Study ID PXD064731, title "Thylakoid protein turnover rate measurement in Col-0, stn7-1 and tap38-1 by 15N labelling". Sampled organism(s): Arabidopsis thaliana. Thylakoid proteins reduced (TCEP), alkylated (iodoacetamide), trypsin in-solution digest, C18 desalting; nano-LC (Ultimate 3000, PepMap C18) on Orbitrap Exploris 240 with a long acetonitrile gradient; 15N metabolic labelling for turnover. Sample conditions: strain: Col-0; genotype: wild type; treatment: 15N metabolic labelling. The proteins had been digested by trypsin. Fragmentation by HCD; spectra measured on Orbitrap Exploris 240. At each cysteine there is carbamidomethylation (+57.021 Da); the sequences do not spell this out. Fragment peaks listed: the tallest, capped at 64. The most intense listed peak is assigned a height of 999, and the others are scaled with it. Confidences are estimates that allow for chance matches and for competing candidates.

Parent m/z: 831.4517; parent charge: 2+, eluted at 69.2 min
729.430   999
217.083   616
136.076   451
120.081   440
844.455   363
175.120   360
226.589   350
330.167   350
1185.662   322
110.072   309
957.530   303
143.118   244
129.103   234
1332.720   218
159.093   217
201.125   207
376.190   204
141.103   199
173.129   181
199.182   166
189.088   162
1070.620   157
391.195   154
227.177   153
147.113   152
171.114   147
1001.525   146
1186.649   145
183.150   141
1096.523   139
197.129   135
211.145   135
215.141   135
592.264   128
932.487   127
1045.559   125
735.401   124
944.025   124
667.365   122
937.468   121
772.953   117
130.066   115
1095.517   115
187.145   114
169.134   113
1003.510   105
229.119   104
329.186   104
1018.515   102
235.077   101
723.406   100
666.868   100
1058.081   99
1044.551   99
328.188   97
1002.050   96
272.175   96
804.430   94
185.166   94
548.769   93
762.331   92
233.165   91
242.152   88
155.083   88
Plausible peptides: {"SELFDLLDPLKSER": "strong"}
Calculated mass: 1660.8672 Da
Mass error: +13.0 ppm
Matched intensity: 48%
Backbone bonds with an ion: 8 of 13
Residues whose order the peaks leave open: S1-E2, P9-K11, S12-E13
Matched peaks:
mz,ion
120.081,imm. F
175.120,y1
183.150,internal PL-CO
189.088,a2
199.182,internal LL-CO
201.125,internal DL-CO
211.145,internal PL
217.083,b2
227.177,internal LL
229.119,internal DL
330.167,b3
376.190,internal LFD
391.195,y3
592.264,b5
666.868,y11²⁺
667.365,y11²⁺ 13C
723.406,y12²⁺
729.430,y6
844.455,y7
1070.620,y9
1185.662,y10
1332.720,y11